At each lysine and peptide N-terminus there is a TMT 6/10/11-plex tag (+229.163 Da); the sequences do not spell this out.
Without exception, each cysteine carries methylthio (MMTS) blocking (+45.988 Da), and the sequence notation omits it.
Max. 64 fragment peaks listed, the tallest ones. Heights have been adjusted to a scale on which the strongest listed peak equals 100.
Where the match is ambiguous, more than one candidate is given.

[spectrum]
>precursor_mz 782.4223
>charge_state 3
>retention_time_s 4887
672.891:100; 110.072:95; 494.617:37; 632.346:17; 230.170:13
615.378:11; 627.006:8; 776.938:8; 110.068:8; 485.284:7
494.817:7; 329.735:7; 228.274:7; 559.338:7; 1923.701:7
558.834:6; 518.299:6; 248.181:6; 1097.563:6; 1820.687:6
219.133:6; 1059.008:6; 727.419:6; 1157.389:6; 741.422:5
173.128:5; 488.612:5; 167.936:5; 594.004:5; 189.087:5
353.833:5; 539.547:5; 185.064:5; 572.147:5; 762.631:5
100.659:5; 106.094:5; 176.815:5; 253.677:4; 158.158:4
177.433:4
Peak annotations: 110.072 [H immonium], 189.087 [int(TS)], 219.133 [y_2], 230.170 [whole tag], 329.735 [b_2++], 558.834 [b_6++], 559.338 [b_6++ isotope], 615.378 [b_7++], 672.891 [b_8++], 741.422 [b_9++], 776.938 [b_10++]
First choice: KAISEELDHALNDMTSI [leaning]
Neutral mass: 2344.245 Da

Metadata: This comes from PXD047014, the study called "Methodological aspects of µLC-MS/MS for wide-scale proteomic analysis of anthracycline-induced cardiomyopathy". Species of origin: Oryctolagus cuniculus. Cleaved with trypsin. The instrument was Q Exactive, and the fragmentation method was HCD.